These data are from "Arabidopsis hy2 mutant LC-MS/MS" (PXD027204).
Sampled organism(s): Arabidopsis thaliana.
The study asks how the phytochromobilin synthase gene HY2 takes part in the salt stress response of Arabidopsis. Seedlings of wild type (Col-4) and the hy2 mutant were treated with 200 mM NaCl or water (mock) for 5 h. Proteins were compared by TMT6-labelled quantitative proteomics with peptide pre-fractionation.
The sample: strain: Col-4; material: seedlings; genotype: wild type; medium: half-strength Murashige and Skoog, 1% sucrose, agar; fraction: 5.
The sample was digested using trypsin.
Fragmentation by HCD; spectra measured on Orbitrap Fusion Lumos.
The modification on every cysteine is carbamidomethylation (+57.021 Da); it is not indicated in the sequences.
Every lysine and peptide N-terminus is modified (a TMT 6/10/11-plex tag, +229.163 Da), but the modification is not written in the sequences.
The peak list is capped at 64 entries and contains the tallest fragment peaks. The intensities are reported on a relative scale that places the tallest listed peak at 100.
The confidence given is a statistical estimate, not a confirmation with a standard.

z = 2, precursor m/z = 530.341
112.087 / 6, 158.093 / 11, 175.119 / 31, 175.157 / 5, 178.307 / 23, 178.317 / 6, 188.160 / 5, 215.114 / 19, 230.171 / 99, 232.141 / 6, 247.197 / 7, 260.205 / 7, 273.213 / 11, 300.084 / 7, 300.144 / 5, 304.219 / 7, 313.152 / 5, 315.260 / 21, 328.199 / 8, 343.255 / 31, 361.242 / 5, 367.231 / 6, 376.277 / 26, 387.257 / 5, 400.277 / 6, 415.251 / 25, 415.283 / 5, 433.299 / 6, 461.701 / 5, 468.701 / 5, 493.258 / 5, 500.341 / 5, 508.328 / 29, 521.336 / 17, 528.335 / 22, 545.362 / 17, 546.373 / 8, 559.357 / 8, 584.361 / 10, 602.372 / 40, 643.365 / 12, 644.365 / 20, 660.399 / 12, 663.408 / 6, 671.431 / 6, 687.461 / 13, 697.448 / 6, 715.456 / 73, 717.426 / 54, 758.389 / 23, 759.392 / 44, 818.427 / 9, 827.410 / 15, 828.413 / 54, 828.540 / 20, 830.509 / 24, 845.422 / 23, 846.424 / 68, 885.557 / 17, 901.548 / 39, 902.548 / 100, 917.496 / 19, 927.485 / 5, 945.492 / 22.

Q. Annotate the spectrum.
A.
cleaved tag 230.171
b5+ 715.456
y7+ 717.426
b4+ 602.372
y1+ 175.119
b1+ 343.255
a1+ 315.260
b6+ 828.540
y2-NH3+ 215.114
precursor-H2O++ 521.336
b7+ 885.557
a5+ 687.461
y6+ 660.399
y1-NH3+ 158.093
b4-H2O+ 584.361
y3-NH3+ 328.199
y5+ 559.357
b5-H2O+ 697.448
b2+ 400.277
y2+ 232.141
immonium R-NH3 112.087

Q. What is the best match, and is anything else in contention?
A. IGTTLIGR - near certain

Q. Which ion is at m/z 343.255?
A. Peak m/z 343.255 -> b1+: the first residue (I), charge 1+.

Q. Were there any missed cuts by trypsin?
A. No missed cleavages.

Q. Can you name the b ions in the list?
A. b1, b2, b4, b5, b6 and b7.